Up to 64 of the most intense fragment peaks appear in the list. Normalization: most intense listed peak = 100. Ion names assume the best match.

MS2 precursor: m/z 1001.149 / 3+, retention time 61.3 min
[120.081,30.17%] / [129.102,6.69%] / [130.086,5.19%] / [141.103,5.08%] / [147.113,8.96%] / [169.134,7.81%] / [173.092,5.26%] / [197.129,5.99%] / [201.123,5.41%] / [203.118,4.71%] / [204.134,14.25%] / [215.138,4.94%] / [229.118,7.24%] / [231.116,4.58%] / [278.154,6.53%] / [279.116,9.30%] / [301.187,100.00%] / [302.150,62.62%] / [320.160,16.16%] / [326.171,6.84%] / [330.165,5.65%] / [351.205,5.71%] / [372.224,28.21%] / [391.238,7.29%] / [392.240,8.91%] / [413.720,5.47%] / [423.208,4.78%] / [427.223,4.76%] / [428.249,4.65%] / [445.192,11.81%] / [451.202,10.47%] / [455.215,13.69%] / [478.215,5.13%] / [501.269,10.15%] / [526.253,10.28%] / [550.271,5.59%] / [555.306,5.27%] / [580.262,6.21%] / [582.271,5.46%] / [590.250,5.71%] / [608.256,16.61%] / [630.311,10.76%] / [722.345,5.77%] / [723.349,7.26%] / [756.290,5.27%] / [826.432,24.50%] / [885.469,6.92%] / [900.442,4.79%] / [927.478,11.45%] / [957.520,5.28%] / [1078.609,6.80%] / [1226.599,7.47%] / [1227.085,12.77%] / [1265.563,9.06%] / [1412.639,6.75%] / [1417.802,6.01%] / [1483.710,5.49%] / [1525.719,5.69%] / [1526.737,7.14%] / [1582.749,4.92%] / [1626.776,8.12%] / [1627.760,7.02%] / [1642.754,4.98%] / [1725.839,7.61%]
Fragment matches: 204.134 is y2+ +KG | 301.187 is y3+ +P | 372.224 is y4+ +A | 501.269 is y5+ +E | 630.311 is y6+ +E | 826.432 is y8+ +PV | 413.720 is y8++ | 927.478 is y9+ +T | 1226.599 is y22++ | 173.092 is b2+ +AT | 320.160 is b3+ +F | 451.202 is b4+ +M | 550.271 is b5+ +V | 302.150 is b3-H2O+ | 423.208 is a4+ | 169.134 is int. PV-CO | 197.129 is int. PV | 201.123 is int. VE-CO | 215.138 is int. LT | 229.118 is int. VE | 231.116 is int. MV | 279.116 is int. FM | 326.171 is int. PVE | 427.223 is int. TPVE | 455.215 is int. PVEE | 526.253 is int. PVEEA | 120.081 is F immonium
Interpretation: ATFMVGSYGPRPEEYEFLTPVEEAPKG
Assignment confidence: probable, 90%
Mods: none
Share of listed intensity explained: 63%
Bonds covered: 11 of 26
Source protein: Rho GDP-dissociation inhibitor 2 (ARHGDIB, P52566)
Location: 139-165
Neutral mass: 3000.425 Da
Order not fixed by the main ion series: A1-T2, G6-L18, P20-V21, K26-G27

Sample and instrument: This one is from Homo sapiens. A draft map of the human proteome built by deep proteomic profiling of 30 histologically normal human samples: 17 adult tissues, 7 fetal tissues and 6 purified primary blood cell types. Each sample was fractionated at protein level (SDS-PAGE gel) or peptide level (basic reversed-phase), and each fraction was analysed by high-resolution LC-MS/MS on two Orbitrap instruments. Sample details: clinical group: histologically normal; time: adult; material: monocytes; extract: basic reversed-phase peptide fractionation; method: basic reversed-phase fractionation, LTQ Orbitrap Elite; fraction: 14. The experiment used HCD for fragmentation.